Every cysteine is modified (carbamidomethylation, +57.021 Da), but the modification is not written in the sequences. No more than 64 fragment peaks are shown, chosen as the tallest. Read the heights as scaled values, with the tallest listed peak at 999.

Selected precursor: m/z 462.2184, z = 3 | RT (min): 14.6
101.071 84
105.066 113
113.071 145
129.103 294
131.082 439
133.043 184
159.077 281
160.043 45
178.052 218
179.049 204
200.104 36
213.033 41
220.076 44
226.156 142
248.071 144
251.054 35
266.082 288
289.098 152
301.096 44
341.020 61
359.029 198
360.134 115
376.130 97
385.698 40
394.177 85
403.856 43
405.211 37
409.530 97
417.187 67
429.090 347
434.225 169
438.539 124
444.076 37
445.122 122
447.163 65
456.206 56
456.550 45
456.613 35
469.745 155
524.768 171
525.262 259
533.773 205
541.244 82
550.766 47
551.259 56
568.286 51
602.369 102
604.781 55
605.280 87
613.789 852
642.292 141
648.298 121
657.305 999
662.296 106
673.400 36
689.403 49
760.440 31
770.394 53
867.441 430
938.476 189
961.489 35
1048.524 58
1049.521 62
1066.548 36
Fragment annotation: 179.049 = y1 +C, 266.082 = y2 +S, 394.177 = y3 +K, 541.244 = y4 +F, 642.292 = y5 +T, 770.394 = y6 +K, 385.698 = y6 2+, 867.441 = y7 +P, 434.225 = y7 2+, 938.476 = y8 +A, 469.745 = y8 2+, 1066.548 = y9 +Q, 533.773 = y9 2+, 613.789 = y10 2+ +C, 409.530 = y10 3+, 657.305 = y11 2+ +S, 438.539 = y11 3+, 159.077 = b2 +AS, 447.163 = b4 +CQ, 248.071 = y2-H2O, 1048.524 = y9-H2O, 1049.521 = y9-NH3, 524.768 = y9-H2O 2+, 525.262 = y9-NH3 2+, 604.781 = y10-H2O 2+, 605.280 = y10-NH3 2+, 648.298 = y11-H2O 2+, 301.096 = b3-H2O, 131.082 = a2, 200.104 = int(QA), 226.156 = int(PK), 289.098 = int(CQ), 360.134 = int(CQA), 376.130 = int(SCQ), 602.369 = int(PKTFK), 689.403 = int(PKTFKS), 101.071 = immonium Q, 133.043 = immonium C(cam)
Top candidate: ASCQAPKTFKSC
How sure: 0.99
Mods: only the fixed ones
Chemical formula: C57H93N17O19S2
Bond coverage: 11 of 11
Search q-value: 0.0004
Protein's organism: Homo sapiens
Order not fixed by the main ion series: none

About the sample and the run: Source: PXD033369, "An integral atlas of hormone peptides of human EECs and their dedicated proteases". Species: Homo sapiens. Sample details: genotype: wild type. The experiment did not involve protease digestion of the sample. The mass spectrometer used for acquisition was Orbitrap Exploris 480.